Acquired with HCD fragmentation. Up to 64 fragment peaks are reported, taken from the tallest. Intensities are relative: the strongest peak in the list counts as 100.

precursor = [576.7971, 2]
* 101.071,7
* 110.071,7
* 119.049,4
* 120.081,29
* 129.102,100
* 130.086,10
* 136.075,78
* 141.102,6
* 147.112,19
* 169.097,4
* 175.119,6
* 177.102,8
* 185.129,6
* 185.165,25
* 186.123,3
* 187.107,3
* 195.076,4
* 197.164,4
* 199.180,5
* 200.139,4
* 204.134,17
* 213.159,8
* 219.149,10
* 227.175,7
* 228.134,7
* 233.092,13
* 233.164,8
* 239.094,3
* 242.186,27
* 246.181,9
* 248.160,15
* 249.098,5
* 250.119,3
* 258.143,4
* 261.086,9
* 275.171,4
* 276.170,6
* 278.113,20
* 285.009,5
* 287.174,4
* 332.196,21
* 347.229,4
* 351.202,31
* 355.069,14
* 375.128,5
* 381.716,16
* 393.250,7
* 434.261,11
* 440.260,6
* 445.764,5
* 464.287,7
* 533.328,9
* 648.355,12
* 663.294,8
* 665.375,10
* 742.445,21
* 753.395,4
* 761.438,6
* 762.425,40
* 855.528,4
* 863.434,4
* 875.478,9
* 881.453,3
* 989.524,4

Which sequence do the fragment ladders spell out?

The precursor, m/z 576.7971 with charge state 2+, has neutral mass 1151.580 Da.

y series | from C-terminus | start H2O + H+ (19.018):
y1 147.112: +128.094 = K
y2 248.160: +101.048 = T
y3 347.229: +99.069 = V
y4 434.261: +87.032 = S
y5 533.328: +99.067 = V
y6 648.355: +115.027 = D
y7 761.438: +113.083 = L/I
y8 875.478: +114.040 = N
y9 989.524: +114.046 = N
Delta mass, final y ion to intact peptide (MH+): 163.06 = Y

With a calculated mass of 1151.582 Da, YNNLDVSVTK is the matched peptide. The ladders do not distinguish L from I.

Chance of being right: 99%
Identified fragments: y1-H2O+ (129.10), y1-NH3+ (130.09), imm Y (136.08), y1+ (147.11), y2+ (248.16), a2+ (250.12), b2-NH3+ (261.09), b2+ (278.11), y3+ (347.23), b3-NH3+ (375.13), y4+ (434.26), y5+ (533.33), y6+ (648.36), y7+ (761.44), y8+ (875.48), y9+ (989.52)